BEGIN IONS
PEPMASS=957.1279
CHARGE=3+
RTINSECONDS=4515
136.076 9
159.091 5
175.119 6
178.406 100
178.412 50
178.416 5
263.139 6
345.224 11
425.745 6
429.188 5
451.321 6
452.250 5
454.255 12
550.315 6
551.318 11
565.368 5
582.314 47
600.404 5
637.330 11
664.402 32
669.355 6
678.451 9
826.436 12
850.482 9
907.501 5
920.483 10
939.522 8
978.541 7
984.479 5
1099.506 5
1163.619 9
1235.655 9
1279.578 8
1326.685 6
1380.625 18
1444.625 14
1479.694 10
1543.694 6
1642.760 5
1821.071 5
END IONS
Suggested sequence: (tmtpro)-M(ox)VIWGANAYVTDEDSM(ox)IYEGIR
Estimated probability: 0.99
Mods: a TMTpro tag on the N-terminus, oxidation on M1 and oxidation on M16; Elemental formula: C120[13C]7H194N28[15N]2O41S2; Calculated monoisotopic mass: 2868.3635 Da; Intensity explained: 42%; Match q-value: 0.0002; Taxon: Homo sapiens; Precursor neutral mass: 2868.362 Da
Fragment ions:
- 175.12: y(1)
- 345.22: y(3)
- 637.33: y(5)
- 984.48: y(8)
- 1099.51: y(9)
- 1444.63: y(12)
- 1543.69: y(13)
- 452.25: b(1)
- 551.32: b(2)
- 664.40: b(3)
- 850.48: b(4)
- 907.50: b(5)
- 978.54: b(6)
- 1163.62: b(8)
- 1326.69: b(9)
- 920.48: y(8)-CH4SO
- 1279.58: y(11)-CH4SO
- 1380.63: y(12)-CH4SO
- 1479.69: y(13)-CH4SO
- 1642.76: y(14)-CH4SO
- 600.40: b(3)-CH4SO
- 429.19: internal WGAN
- 136.08: immonium Y
- 159.09: immonium W

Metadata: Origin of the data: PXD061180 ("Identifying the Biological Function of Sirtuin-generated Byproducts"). The sample material stems from Homo sapiens. Sample conditions: strain: HCT116; material: cell lysate; extract: soluble fraction after 48-58 °C heat gradient; multiplexed treatments: water control, O-acetyl-ADP-ribose, ADP-ribose, nicotinamide, NAD, AMP (1 mM each). The peptides result from digestion with trypsin. MS instrument: Orbitrap Fusion Lumos | fragmentation: HCD.